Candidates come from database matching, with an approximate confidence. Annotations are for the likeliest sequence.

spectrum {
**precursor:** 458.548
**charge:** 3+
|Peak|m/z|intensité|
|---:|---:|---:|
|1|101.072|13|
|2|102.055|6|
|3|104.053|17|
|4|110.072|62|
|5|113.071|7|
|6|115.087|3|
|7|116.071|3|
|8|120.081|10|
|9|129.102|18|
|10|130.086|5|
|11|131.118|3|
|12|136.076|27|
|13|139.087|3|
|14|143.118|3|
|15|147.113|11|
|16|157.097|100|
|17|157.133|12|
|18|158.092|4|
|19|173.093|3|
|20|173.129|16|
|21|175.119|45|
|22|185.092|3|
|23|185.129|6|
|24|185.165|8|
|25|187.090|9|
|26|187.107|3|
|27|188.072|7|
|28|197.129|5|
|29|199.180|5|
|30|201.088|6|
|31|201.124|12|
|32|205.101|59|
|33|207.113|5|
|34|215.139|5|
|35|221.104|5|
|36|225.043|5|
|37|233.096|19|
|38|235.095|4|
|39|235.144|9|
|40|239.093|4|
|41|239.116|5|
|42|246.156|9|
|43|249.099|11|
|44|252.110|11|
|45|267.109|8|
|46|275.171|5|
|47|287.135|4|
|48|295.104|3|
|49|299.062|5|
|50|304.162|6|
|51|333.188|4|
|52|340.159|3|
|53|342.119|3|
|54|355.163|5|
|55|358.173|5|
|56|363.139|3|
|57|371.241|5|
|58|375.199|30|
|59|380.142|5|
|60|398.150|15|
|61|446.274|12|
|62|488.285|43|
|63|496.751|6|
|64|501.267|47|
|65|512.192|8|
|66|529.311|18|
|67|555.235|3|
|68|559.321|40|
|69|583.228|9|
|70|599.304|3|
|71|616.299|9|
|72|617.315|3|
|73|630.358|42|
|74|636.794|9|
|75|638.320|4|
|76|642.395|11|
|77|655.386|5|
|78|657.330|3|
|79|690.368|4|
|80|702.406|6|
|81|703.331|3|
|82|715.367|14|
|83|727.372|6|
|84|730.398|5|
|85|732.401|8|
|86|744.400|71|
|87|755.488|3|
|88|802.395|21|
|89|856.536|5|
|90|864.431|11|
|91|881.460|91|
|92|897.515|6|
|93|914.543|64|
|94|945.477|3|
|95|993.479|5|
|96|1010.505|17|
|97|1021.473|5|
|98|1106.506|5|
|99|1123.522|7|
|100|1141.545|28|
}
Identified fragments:
y1	175.119
y2	304.162
y3	375.199
y4	488.285
y5	559.321
y6	630.358
y7	744.400
y8	881.460
y9	1010.505
y10	1141.545
y11++	636.794
b2	233.096
y1-NH3	158.092
y2-NH3	287.135
y3-NH3	358.173
y7-NH3	727.372
y8-NH3	864.431
y9-NH3	993.479
y9-H2O++	496.751
a2	205.101
internal AL-CO	157.133
internal AE-CO	173.093
internal AL	185.129
internal AE	201.088
internal EH-CO	239.116
internal EH-H2O	249.099
internal HN	252.110
internal EH	267.109
internal MEH-H2O	380.142
internal MEH	398.150
internal MEHN	512.192
imm E	102.055
imm M	104.053
imm H	110.072
Assignment: TMMEHNAALAER - 99%
Intensity explained: 53% | Cleavages seen: 11 of 11 | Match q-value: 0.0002 | Protein's organism: Trypanosoma brucei | Observed mass: 1372.622 Da | Residues whose order the peaks leave open: none

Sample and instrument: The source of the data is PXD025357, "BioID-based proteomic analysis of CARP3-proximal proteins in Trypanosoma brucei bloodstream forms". The sample under study is from Trypanosoma brucei. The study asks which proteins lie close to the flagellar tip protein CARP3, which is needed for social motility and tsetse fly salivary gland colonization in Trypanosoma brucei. The sample: material: cells; time: bloodstream form. Proteins were cut into peptides with trypsin. Mass spectrometer used: Q Exactive. The software merged each recognised isotope cluster into one peak at charge 1.